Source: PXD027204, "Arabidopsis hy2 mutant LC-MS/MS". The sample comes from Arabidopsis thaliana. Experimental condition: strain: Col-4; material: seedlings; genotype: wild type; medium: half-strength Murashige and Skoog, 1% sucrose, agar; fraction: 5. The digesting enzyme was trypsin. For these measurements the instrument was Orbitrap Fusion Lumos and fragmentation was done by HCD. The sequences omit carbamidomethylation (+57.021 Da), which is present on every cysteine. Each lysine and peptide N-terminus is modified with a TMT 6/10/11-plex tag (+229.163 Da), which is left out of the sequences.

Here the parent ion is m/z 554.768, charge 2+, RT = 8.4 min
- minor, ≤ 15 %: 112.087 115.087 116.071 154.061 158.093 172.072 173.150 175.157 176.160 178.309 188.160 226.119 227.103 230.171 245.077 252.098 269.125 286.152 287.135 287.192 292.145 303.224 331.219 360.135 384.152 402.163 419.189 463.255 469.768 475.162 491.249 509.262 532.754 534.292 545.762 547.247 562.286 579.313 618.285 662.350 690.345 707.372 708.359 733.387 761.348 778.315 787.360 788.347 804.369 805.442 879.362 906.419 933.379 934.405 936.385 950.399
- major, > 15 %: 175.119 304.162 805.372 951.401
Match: TCAQDER 99%
Modified residues: only the fixed ones
Explained intensity: 76%
Backbone bonds with an ion: 6 of 6
Annotated peaks: 304.162 is y2, 805.372 is b5, 175.119 is y1, 562.286 is b3, 690.345 is b4, 230.171 is tag ion, 491.249 is b2, 331.219 is b1, 287.135 is y2-17, 778.315 is y6, 534.292 is a3, 158.093 is y1-17, 662.350 is a4, 286.152 is y2-18, 788.347 is b5-17, 303.224 is a1, 545.762 is parent-18^2, 463.255 is a2, 618.285 is y5, 112.087 is imm(R-17), 787.360 is b5-18, 245.077 is internal-DE, 402.163 is y3-17, 419.189 is y3, 360.135 is internal-CAQ, 475.162 is internal-CAQD, 547.247 is y4